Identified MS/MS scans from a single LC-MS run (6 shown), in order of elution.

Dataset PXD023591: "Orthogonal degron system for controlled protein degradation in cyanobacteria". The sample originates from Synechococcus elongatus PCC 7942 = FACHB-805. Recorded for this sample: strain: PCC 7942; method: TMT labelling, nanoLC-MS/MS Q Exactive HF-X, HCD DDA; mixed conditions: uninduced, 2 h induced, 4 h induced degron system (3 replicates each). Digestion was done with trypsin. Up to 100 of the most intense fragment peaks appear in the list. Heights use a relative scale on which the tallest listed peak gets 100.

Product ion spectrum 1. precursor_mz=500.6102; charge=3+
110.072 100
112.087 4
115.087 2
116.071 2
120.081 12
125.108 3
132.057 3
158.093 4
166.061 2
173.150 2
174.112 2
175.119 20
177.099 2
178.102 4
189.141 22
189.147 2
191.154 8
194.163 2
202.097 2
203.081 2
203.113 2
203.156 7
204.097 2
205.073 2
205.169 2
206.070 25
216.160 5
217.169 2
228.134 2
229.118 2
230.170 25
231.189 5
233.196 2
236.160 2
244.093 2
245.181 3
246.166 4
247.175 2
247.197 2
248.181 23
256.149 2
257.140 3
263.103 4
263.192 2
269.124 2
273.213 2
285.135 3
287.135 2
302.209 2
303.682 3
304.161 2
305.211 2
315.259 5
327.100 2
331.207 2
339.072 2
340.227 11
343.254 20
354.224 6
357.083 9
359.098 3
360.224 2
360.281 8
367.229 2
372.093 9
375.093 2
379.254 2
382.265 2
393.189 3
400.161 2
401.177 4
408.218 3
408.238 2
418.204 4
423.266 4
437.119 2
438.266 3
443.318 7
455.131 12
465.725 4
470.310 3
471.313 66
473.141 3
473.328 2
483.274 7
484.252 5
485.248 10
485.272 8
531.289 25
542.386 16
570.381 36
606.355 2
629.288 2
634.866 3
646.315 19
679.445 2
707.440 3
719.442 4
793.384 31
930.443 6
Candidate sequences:
  [+229.1629]-LQVHFDLNER (prob. 99%)
Share of listed intensity explained: 61%; Backbone bonds with an ion: 9 of 9
Ion assignments: 175.12 [y1], 304.16 [y2], 418.20 [y3], 531.29 [y4], 646.32 [y5], 793.38 [y6], 930.44 [y7], 465.73 [y7++], 343.25 [b1], 471.31 [b2], 570.38 [b3], 707.44 [b4], 354.22 [b4++], 485.27 [b6++], 158.09 [y1-NH3], 287.14 [y2-NH3], 401.18 [y3-NH3], 257.14 [y4-H2O++], 629.29 [y5-NH3], 315.26 [a1], 443.32 [a2], 542.39 [a3], 679.45 [a4], 228.13 [int(QV)], 229.12 [int(DL)], 244.09 [int(NE)], 263.10 [int(FD)], 285.14 [int(HF)], 400.16 [int(HFD)], 110.07 [H immonium], 112.09 [R-NH3 immonium], 120.08 [F immonium], 230.17 [whole tag]

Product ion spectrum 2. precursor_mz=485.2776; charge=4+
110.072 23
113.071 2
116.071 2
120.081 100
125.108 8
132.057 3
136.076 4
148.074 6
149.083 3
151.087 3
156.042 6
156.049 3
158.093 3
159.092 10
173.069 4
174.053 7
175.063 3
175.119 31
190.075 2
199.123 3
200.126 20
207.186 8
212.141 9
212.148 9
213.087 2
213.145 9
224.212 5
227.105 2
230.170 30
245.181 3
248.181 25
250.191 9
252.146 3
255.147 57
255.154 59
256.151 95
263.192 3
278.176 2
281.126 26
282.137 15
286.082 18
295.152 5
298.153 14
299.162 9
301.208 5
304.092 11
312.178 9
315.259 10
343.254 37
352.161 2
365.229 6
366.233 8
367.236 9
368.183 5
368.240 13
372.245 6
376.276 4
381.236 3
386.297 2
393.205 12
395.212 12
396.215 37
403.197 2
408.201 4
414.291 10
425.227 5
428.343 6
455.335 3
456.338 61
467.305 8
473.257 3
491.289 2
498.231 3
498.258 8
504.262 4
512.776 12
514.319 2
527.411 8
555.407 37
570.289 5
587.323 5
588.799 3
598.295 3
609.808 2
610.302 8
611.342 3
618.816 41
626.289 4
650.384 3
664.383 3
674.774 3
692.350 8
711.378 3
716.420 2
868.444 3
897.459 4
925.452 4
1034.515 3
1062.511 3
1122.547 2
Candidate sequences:
  [+229.1629]-LLVFPDREQLWHR (prob. 99%)
Share of listed intensity explained: 42%; Backbone bonds with an ion: 11 of 12
Ion assignments: 175.12 [y1], 312.18 [y2], 498.26 [y3], 611.34 [y4], 868.44 [y6], 512.78 [y7++], 570.29 [y8++], 618.82 [y9++], 692.35 [y10++], 343.25 [b1], 456.34 [b2], 555.41 [b3], 664.38 [b9++], 158.09 [y1-NH3], 295.15 [y2-NH3], 504.26 [y7-NH3++], 1122.55 [y8-NH3], 609.81 [y9-H2O++], 610.30 [y9-NH3++], 315.26 [a1], 428.34 [a2], 527.41 [a3], 498.23 [int(PDRE)], 626.29 [int(PDREQ)], 110.07 [H immonium], 120.08 [F immonium], 159.09 [W immonium], 230.17 [whole tag]

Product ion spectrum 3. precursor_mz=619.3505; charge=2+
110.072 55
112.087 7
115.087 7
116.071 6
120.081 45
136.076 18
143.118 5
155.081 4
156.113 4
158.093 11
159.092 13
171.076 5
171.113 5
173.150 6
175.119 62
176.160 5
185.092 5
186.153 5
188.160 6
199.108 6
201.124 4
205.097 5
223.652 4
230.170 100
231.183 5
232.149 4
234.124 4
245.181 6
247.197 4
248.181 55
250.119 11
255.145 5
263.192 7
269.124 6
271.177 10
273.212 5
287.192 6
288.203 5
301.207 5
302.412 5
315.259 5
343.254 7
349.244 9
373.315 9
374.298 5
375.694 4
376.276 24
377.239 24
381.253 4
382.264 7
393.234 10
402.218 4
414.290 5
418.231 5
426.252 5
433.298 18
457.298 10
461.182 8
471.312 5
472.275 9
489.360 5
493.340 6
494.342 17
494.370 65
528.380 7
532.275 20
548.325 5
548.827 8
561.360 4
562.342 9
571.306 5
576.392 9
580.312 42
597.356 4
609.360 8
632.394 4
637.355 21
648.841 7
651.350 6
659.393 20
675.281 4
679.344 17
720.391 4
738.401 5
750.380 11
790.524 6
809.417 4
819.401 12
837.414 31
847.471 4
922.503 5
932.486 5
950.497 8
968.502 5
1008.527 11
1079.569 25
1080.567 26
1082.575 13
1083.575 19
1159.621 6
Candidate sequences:
  [+229.1629]-GMNFASILR (prob. 99%)
Share of listed intensity explained: 31%; Backbone bonds with an ion: 8 of 8
Ion assignments: 175.12 [y1], 288.20 [y2], 287.19 [b1], 418.23 [b2], 532.28 [b3], 679.34 [b4], 750.38 [b5], 837.41 [b6], 950.50 [b7], 158.09 [y1-NH3], 271.18 [y2-NH3], 819.40 [b6-H2O], 932.49 [b7-H2O], 651.35 [a4], 809.42 [a6], 922.50 [a7], 112.09 [R-NH3 immonium], 120.08 [F immonium], 230.17 [whole tag]

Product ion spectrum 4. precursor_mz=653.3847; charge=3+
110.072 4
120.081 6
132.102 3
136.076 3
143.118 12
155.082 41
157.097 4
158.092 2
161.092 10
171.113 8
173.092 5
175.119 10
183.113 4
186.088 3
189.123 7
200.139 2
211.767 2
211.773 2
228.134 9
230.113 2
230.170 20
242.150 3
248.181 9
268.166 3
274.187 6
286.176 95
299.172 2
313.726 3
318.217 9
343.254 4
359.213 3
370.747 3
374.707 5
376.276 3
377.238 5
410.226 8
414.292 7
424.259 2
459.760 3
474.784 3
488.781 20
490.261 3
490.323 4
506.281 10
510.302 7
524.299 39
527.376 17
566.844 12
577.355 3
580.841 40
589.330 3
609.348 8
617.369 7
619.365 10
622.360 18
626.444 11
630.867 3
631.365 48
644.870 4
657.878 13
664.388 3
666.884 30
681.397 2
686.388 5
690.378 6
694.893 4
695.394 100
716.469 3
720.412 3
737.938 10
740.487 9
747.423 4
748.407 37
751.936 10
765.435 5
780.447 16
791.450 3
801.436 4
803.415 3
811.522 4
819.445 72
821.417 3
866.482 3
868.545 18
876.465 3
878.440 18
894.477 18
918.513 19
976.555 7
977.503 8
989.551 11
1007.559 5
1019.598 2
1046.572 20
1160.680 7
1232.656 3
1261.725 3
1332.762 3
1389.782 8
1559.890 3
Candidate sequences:
  [+229.1629]-EK[+229.1629]MEALTAGLGIPGL (prob. 99%)
Share of listed intensity explained: 52%; Backbone bonds with an ion: 14 of 14
Ion assignments: 132.10 [y1], 189.12 [y2], 286.18 [y3], 359.21 [b1], 716.47 [b2], 424.26 [b3++], 976.56 [b4], 488.78 [b4++], 524.30 [b5++], 1160.68 [b6], 580.84 [b6++], 1261.73 [b7], 631.37 [b7++], 1332.76 [b8], 666.88 [b8++], 1389.78 [b9], 695.39 [b9++], 751.94 [b10++], 1559.89 [b11], 780.45 [b11++], 171.11 [y2-H2O], 268.17 [y3-H2O], 622.36 [b7-H2O++], 657.88 [b8-H2O++], 686.39 [b9-H2O++], 155.08 [int(PG)], 173.09 [int(TA)], 228.13 [int(GLG)], 230.11 [int(TAG)], 242.15 [int(AGL)], 299.17 [int(AGLG)], 230.17 [whole tag]
Probably mixed in: [+229.1629]-FELEAVAGVAA, 2+, precursor 653.37. Ions: 161.09 [y2], 506.28 [b2], 619.37 [b3], 748.41 [b4], 819.45 [b5], 918.51 [b6], 989.55 [b7], 1046.57 [b8]

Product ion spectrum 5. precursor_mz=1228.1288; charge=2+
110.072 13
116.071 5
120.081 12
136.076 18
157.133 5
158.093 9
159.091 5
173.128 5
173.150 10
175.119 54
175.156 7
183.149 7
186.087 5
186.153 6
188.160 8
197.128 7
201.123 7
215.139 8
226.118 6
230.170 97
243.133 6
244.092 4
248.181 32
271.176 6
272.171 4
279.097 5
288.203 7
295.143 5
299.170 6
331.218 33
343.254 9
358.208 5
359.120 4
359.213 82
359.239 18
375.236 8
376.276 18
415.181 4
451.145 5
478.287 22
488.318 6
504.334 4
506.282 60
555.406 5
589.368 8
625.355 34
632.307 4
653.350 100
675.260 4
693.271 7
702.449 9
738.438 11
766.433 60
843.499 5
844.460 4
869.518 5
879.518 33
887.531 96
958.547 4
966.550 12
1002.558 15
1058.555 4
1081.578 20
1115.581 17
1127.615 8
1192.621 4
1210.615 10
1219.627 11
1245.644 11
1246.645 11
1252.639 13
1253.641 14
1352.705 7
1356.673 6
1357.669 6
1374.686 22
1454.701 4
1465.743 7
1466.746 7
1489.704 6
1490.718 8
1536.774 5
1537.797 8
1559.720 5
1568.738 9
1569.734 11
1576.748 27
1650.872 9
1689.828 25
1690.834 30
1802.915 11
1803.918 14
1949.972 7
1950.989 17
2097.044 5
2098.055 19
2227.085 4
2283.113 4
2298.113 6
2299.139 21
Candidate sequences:
  [+229.1629]-EFFILSDENEDGQLTLSIR (prob. 99%)
Share of listed intensity explained: 73%; Backbone bonds with an ion: 16 of 18
Ion assignments: 175.12 [y1], 288.20 [y2], 375.24 [y3], 488.32 [y4], 589.37 [y5], 702.45 [y6], 887.53 [y8], 1002.56 [y9], 1245.64 [y11], 1374.69 [y12], 1489.70 [y13], 1576.75 [y14], 1689.83 [y15], 1802.92 [y16], 1949.97 [y17], 2097.04 [y18], 359.21 [b1], 506.28 [b2], 653.35 [b3], 766.43 [b4], 879.52 [b5], 966.55 [b6], 1081.58 [b7], 1210.62 [b8], 1568.74 [b11], 158.09 [y1-NH3], 271.18 [y2-NH3], 358.21 [y3-NH3], 869.52 [y8-H2O], 1356.67 [y12-H2O], 1357.67 [y12-NH3], 1559.72 [y14-NH3], 331.22 [a1], 478.29 [a2], 625.36 [a3], 738.44 [a4], 1219.63 [prec-NH3++], 173.13 [int(LS-CO)], 186.09 [int(GQ)], 197.13 [int(LT-H2O)], 201.12 [int(LS)], 215.14 [int(LT)], 244.09 [int(EN)], 295.14 [int(FF)], 299.17 [int(GQL)], 359.12 [int(DEN)], 120.08 [F immonium], 230.17 [whole tag], 1246.65 [y11 13C], 1490.72 [y13 13C], 1569.73 [b11 13C], 1690.83 [y15 13C], 1803.92 [y16 13C]

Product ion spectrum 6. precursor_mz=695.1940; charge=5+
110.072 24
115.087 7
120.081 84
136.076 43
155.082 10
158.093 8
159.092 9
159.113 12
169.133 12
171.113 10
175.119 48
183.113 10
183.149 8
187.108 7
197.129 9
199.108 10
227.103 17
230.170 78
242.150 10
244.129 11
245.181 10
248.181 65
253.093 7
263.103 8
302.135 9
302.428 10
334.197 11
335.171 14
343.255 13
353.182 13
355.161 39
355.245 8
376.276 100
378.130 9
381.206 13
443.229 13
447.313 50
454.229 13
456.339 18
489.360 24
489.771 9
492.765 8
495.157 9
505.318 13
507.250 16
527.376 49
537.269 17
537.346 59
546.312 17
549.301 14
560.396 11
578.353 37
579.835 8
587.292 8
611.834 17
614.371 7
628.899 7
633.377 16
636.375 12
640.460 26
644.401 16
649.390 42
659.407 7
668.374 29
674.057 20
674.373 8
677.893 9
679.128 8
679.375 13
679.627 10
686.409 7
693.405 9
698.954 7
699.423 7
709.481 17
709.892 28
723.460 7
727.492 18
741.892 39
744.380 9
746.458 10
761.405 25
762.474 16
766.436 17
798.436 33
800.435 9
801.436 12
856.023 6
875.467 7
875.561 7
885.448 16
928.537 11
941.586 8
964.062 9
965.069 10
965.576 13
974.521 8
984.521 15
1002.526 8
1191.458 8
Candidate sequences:
  [+229.1629]-M[+15.9949]EDK[+229.1629]LMLM[+15.9949]IPGPTPVPEQVLLAMAK[+229.1629] (prob. 98%)
Share of listed intensity explained: 32%; Backbone bonds with an ion: 14 of 24
Ion assignments: 376.28 [y1], 447.31 [y2], 578.35 [y3], 649.39 [y4], 762.47 [y5], 875.56 [y6], 489.77 [b4++], 546.31 [b5++], 611.83 [b6++], 668.37 [b7++], 741.89 [b8++], 798.44 [b9++], 875.47 [b11++], 974.52 [b13++], 353.18 [int(PGPT)], 355.16 [int(PEQ)], 454.23 [int(VPEQ)], 549.30 [int(PGPTPV)], 230.17 [whole tag]